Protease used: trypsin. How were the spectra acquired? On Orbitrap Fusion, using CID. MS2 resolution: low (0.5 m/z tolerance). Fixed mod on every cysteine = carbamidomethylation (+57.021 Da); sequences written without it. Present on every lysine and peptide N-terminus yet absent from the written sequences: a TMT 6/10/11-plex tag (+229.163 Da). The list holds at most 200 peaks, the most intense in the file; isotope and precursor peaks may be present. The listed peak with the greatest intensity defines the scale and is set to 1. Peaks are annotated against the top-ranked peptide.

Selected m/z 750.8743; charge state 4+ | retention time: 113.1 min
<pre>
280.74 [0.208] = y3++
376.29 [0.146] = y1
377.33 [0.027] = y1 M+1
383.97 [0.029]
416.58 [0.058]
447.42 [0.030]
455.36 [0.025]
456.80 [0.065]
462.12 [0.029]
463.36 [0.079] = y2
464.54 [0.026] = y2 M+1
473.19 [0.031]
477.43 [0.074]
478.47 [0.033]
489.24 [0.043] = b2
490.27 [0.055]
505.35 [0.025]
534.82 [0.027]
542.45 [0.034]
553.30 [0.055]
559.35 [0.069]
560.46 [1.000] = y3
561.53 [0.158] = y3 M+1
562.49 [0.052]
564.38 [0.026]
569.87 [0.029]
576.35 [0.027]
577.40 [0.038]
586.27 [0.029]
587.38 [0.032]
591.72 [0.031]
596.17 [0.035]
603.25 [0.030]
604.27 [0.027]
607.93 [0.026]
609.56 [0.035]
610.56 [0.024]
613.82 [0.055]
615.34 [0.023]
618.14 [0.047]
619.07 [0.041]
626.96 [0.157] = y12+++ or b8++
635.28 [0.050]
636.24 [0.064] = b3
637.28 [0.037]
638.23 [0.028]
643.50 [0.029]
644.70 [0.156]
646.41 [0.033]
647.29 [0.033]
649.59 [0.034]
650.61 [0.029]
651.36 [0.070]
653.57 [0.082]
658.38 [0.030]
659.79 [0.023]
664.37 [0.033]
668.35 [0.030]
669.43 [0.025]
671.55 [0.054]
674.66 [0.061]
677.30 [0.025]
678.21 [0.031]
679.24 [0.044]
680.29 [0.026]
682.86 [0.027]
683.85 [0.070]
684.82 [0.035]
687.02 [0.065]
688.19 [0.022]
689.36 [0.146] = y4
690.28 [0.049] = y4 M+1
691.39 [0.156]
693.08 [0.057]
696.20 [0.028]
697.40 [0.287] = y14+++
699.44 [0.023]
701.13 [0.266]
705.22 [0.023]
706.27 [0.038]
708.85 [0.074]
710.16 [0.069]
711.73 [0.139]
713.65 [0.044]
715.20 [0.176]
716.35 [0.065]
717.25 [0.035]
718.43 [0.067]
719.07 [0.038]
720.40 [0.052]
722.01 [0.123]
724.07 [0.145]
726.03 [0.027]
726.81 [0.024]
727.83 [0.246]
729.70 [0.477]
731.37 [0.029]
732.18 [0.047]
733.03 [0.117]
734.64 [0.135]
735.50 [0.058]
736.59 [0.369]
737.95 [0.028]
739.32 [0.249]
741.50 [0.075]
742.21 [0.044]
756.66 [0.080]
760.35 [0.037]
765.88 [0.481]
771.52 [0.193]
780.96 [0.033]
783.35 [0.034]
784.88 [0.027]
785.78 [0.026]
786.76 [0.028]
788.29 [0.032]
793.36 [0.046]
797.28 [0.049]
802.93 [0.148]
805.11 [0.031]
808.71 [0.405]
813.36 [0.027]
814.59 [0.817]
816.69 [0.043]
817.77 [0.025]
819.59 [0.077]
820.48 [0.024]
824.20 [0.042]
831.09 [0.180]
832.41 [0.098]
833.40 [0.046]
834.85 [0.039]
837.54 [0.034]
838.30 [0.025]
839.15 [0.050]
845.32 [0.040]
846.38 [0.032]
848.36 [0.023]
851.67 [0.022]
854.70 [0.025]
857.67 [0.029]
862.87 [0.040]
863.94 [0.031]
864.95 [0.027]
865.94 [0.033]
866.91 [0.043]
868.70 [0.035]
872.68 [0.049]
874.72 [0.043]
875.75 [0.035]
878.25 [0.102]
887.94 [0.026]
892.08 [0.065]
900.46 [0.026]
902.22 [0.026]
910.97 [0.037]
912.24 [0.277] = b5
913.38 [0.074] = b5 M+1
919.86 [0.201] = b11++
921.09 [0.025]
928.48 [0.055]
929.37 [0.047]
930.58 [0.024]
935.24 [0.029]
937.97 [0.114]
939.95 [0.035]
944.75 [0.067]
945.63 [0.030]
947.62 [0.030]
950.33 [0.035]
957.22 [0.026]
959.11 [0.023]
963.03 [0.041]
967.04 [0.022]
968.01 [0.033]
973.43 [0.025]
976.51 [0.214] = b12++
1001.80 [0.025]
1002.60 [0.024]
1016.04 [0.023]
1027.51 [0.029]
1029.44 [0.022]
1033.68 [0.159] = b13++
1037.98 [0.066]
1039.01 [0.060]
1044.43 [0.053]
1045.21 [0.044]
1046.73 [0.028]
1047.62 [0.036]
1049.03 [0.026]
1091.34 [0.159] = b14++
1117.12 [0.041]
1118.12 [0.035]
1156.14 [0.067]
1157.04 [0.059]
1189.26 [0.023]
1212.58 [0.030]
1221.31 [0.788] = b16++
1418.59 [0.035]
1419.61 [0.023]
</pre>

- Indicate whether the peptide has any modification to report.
  Yes, the peptide is modified: oxidation on M5.

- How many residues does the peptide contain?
  Residue count: 19.

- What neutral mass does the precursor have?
  Neutral mass: 2999.468 Da; formula: (m/z − 1.00728) × 4.

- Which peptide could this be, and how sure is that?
  * CVFEM(+15.99)PNENDKLNDMEPSK - 99%

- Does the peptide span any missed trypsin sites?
  Missed cleavage count: 1; located after K11.

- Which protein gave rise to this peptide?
  Vesicle-associated membrane protein-associated protein A (VAPA, Q9P0L0), residues 128 to 146.

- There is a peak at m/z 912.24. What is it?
  The ion at m/z 912.24 is b5, corresponding to the first 5 residues (CVFEM), charge 1+.